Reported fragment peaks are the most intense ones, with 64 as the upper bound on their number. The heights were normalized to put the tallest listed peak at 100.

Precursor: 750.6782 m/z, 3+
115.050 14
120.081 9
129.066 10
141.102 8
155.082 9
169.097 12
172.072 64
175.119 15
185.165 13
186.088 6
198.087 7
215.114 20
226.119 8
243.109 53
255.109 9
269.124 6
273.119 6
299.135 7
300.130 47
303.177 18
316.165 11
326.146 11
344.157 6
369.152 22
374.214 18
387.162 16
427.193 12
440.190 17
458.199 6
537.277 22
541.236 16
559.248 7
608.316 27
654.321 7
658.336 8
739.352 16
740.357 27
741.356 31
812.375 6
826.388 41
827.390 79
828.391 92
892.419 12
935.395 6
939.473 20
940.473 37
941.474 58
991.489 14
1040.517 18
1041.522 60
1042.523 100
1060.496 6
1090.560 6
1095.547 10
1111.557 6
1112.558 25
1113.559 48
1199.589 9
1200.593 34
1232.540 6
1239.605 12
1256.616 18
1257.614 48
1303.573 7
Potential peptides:
1) VIPAFMC[+57.0215]QAGDFTNHNGTGGR: 0.90
Modifications: carbamidomethylation on C7
Error: +1.0 ppm
Matched intensity: 6%
Protein: Peptidyl-prolyl cis-trans isomerase F, mitochondrial (Ppif, Q99KR7)
Location: 97-117
Annotated peaks: 215.114: y2-NH3; 175.119: y1; 185.165: a2; 120.081: Imm-F; 1303.573: y13; 812.375: y8; 935.395: y17++; 1232.540: y12; 1060.496: y10

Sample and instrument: The sample material stems from Mus musculus. Recorded for this sample: strain: NIH3T3; material: cell lysate; extract: biotinylated 20(S)-hydroxycholesterol probe pulldown. The protease used was trypsin. Precursor fragmentation: HCD.